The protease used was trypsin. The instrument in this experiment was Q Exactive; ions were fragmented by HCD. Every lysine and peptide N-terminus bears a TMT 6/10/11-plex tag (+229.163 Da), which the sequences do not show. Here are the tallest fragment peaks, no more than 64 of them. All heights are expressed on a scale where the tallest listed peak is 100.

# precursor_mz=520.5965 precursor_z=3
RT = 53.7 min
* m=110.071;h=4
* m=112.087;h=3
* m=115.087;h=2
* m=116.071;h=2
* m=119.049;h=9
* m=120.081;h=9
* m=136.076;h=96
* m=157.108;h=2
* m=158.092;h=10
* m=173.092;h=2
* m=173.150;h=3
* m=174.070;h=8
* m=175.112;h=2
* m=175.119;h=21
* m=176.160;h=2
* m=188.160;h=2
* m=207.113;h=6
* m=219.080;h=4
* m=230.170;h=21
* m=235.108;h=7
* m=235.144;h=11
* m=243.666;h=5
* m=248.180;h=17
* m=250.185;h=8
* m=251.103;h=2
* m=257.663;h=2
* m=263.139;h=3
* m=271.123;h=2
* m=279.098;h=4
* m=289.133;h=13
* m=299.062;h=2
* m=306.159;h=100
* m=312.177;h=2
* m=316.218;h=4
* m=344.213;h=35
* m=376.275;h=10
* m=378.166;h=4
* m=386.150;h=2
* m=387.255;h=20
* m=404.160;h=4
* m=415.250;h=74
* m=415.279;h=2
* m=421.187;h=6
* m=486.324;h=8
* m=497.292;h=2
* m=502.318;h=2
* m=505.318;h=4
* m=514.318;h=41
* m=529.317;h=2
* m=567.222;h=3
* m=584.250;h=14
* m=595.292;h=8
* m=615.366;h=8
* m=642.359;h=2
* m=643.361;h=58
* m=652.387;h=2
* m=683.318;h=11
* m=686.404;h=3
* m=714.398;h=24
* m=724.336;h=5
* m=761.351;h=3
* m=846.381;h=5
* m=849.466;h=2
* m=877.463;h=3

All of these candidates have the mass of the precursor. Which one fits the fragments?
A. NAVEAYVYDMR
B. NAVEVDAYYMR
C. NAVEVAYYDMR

It is A, NAVEAYVYDMR.

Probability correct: 99%
Peak annotations: imm R-NH3 at 112.09; imm Y at 136.08; y1-H2O at 157.11; y1-NH3 at 158.09; y1 at 175.12; int(AY-CO) at 207.11; cleaved tag at 230.17; int(AY) at 235.11; int(YV-CO) at 235.14; int(YD-CO) at 251.10; int(YV) at 263.14; int(YD) at 279.10; y2-NH3 at 289.13; y2 at 306.16; a1 at 316.22; b1 at 344.21; int(VYD) at 378.17; a2 at 387.26; y3-NH3 at 404.16; b2 at 415.25; y3 at 421.19; a3 at 486.32; b3-NH3 at 497.29; b3 at 514.32; y4-NH3 at 567.22; y4 at 584.25; a4 at 615.37; b4 at 643.36; y5 at 683.32; a5 at 686.40; b5 at 714.40; y6 at 846.38; a6 at 849.47; b6 at 877.46